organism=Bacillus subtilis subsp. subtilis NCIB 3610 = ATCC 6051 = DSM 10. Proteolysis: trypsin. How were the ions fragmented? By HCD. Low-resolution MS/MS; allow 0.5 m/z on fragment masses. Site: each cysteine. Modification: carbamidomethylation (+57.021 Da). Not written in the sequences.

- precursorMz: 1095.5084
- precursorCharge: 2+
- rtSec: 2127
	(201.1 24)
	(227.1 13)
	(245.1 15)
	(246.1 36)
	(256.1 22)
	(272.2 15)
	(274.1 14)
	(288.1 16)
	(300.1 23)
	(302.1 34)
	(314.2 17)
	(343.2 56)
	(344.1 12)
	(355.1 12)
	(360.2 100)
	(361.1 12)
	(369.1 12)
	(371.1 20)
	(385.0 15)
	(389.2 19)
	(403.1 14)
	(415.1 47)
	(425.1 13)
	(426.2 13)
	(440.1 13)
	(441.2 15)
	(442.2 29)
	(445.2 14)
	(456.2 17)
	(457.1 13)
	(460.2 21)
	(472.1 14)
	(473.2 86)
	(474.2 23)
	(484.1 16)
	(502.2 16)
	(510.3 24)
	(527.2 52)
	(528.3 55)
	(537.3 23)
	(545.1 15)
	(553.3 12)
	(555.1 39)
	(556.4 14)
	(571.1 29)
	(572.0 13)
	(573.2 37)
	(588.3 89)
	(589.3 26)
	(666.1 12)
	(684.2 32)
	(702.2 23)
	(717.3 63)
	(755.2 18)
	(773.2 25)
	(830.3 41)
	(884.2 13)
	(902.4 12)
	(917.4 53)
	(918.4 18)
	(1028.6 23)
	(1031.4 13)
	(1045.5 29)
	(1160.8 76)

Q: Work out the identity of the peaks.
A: y2+ +VK (246.1), y3+ +N (360.2), y4+ +I (473.2), y5+ +D (588.3), y6+ +E (717.3), y7+ +L (830.3), y8+ +S (917.4), y9+ +Q (1045.5), b3+ +LGE (300.1), b4+ +D (415.1), b5+ +S (502.2), b6+ +A (573.2), b7+ +E (702.2), b8+ +A (773.2), b9+ +E (902.4), b5-H2O+ (484.1), b6-H2O+ (555.1), b7-H2O+ (684.2), b8-H2O+ (755.2), b9-H2O+ (884.2), a3+ (272.2), a6+ (545.1), y3+ iso1 (361.1), y5+ iso1 (589.3), y8+ iso1 (918.4)

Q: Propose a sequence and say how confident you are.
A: LGEDSAEAEQDQSLEDINVK
Posterior probability: 99%
Alternatives: -

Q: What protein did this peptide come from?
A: DNA polymerase I (polA, O34996), residues 287 to 306.

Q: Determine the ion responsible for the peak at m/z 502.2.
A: The signal at m/z 502.2 corresponds to b5+, namely the first 5 residues (LGEDS), charge 1+.